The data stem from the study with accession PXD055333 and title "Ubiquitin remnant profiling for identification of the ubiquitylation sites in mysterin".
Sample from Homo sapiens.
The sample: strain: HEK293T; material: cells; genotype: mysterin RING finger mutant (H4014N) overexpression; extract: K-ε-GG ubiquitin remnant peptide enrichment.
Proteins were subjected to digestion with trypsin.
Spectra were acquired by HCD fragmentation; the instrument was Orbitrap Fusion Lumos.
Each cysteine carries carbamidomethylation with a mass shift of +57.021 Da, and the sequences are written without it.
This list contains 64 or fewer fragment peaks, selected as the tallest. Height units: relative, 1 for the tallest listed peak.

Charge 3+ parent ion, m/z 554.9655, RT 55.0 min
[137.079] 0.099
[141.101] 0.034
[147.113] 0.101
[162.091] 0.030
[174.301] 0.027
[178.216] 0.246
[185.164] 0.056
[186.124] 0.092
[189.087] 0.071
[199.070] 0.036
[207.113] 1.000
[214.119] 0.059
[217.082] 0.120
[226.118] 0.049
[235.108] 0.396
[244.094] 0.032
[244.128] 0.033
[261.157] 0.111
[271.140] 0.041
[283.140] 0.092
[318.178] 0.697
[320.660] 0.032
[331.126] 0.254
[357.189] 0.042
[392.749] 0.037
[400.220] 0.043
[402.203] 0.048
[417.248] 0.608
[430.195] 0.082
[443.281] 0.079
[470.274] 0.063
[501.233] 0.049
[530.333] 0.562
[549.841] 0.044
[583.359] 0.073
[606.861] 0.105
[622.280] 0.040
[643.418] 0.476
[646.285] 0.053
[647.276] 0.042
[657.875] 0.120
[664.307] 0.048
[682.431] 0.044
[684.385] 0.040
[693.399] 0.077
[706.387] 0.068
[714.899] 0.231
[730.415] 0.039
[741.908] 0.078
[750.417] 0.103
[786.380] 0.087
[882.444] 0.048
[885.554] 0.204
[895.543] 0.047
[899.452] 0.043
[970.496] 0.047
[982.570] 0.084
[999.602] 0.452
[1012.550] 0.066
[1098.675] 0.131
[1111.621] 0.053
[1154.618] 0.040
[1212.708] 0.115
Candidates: {"YASENVNK[GG]LLVGNK": "very high, 99%"}
Formula: C72H119N21O24
Precursor mass error: +0.6 ppm
Bond coverage: 12 of 13
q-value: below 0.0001
Observed mass: 1661.875 Da
Residues whose order the peaks leave open: S3-E4
Annotation:
mz,ion
207.113,a2
318.178,y3
417.248,y4
530.333,y5
643.418,y6
999.602,y8
235.108,b2
331.126,int. SEN
714.899,y12++
885.554,y7
1098.675,y9
217.082,int. SE
1212.708,y10
261.157,y2
606.861,y10++
750.417,y13++
147.113,y1
186.124,int. NV-CO
982.570,y8-NH3
430.195,int. SENV
443.281,y7++
741.908,y13-NH3++
583.359,int. NK[GG]LL
189.087,int. SE-CO
706.387,y12-NH3++
470.274,int. NK[GG]L
214.119,int. NV
646.285,b6-H2O
664.307,b6
549.841,y9++
400.220,y4-NH3
357.189,int. NK[GG]
647.276,b6-NH3
271.140,int. VGN
199.070,int. SE-H2O
244.128,y2-NH3
244.094,int. EN